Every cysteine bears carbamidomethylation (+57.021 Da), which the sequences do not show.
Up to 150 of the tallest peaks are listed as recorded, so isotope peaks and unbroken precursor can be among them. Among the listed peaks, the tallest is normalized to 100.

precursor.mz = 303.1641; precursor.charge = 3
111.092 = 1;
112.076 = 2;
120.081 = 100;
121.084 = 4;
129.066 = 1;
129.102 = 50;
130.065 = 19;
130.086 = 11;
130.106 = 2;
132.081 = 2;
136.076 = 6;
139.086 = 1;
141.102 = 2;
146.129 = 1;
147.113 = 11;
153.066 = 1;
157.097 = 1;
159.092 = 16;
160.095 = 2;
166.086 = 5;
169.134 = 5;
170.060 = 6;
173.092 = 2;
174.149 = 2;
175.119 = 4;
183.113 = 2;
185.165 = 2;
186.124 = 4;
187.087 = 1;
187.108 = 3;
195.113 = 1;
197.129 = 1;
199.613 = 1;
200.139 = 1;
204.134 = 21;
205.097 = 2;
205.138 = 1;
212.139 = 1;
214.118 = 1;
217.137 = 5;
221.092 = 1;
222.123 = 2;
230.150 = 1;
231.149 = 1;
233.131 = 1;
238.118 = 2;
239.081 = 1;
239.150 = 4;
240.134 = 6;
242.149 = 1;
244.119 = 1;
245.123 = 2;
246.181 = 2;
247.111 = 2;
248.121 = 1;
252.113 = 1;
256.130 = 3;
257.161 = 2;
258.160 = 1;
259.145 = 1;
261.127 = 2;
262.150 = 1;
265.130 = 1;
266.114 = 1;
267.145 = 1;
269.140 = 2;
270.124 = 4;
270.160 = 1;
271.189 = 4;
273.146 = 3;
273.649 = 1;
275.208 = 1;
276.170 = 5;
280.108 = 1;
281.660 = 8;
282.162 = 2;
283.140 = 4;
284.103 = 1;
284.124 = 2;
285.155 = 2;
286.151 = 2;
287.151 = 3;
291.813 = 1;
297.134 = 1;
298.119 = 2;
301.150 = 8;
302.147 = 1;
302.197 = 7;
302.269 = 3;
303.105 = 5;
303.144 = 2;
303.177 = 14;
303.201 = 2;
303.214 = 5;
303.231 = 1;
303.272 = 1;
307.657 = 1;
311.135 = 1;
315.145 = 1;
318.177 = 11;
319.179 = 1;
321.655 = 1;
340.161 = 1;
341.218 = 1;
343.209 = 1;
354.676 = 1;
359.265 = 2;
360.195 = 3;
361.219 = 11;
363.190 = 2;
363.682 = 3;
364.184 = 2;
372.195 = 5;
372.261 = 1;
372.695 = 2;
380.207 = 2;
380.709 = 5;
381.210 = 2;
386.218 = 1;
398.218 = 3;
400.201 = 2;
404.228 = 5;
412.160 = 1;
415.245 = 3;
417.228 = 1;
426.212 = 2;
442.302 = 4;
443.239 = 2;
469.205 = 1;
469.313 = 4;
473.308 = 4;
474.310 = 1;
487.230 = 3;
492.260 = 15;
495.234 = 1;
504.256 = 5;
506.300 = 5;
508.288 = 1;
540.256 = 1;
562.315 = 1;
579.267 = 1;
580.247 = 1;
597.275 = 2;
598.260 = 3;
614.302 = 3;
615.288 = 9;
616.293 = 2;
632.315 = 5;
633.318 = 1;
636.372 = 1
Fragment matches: 147.113 [y1]; 204.134 [y2]; 318.177 [y3]; 504.256 [y4]; 632.315 [y5]; 380.709 [y6^2]; 276.170 [b2]; 404.228 [b3]; 129.102 [y1-H2O]; 130.086 [y1-NH3]; 186.124 [y2-H2O]; 187.108 [y2-NH3]; 301.150 [y3-NH3]; 487.230 [y4-NH3]; 244.119 [y4-NH3^2]; 615.288 [y5-NH3]; 372.195 [y6-NH3^2]; 258.160 [b2-H2O]; 259.145 [b2-NH3]; 386.218 [b3-H2O]; 257.161 [internal KQ]; 287.151 [internal QW-CO]; 315.145 [internal QW]; 443.239 [internal KQW]; 120.081 [immonium F]; 159.092 [immonium W]; 121.084 [immonium F M+1]; 130.106 [y1-H2O M+1]; 160.095 [immonium W M+1]; 205.138 [y2 M+1]; 319.179 [y3 M+1]; 372.695 [y6-NH3^2 M+1]; 381.210 [y6^2 M+1]; 616.293 [y5-NH3 M+1]; 633.318 [y5 M+1]
Matches:
#1 FKQWNGK [99%]
Mods: none
Formula: C43H62N12O10
Mass error: -0.8 ppm
Explained intensity: 51%
Bond coverage: 6 of 6
Protein: Apoptosis-inducing factor 1, mitochondrial (AIFM1, O95831)
Species: Homo sapiens
Neutral mass: 906.470 Da

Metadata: The analysed material came from Homo sapiens. The sample: clinical group: histologically normal; time: adult; material: pancreas; extract: basic reversed-phase peptide fractionation; method: basic reversed-phase fractionation, LTQ Orbitrap Elite; fraction: 07. Protein digestion was performed with trypsin. How were the ions fragmented? By HCD.